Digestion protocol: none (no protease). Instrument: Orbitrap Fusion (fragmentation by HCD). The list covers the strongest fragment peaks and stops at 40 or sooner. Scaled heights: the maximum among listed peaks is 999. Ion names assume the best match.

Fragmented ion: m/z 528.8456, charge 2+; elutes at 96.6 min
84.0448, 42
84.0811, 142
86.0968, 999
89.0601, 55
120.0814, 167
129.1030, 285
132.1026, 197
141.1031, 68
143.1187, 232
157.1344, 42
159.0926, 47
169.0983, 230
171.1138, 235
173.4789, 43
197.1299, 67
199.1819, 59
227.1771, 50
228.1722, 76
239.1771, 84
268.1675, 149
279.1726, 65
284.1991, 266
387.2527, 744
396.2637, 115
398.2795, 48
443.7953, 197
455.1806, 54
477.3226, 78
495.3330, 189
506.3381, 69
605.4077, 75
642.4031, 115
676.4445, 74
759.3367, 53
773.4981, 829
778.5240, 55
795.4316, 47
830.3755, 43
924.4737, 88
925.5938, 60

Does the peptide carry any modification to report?
The answer is no.

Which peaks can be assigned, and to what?
132.1026 (y1); 279.1726 (y2); 506.3381 (y4); 605.4077 (y5); 676.4445 (y6); 773.4981 (y7); 387.2527 (y7++); 443.7953 (y8++); 171.1138 (b2); 284.1991 (b3); 778.5240 (b8); 925.5938 (b9); 143.1187 (a2); 141.1031 (internal PA-CO); 169.0983 (internal PA); 199.1819 (internal LL-CO); 227.1771 (internal LL); 228.1722 (internal VK); 268.1675 (internal PAV); 396.2637 (internal PAVK); 398.2795 (internal AVKV); 495.3330 (internal PAVKV); 642.4031 (internal PAVKVF); 84.0811 (imm. K-NH3); 86.0968 (imm. L/I); 120.0814 (imm. F)

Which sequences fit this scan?
GLLPAVKVFL (confident)

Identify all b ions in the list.
b2, b3, b8 and b9.

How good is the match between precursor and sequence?
Referenced to the computed m/z of 528.8444, the error is +2.2 ppm.

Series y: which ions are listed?
y1, y2, y4, y5, y6, y7 and y8.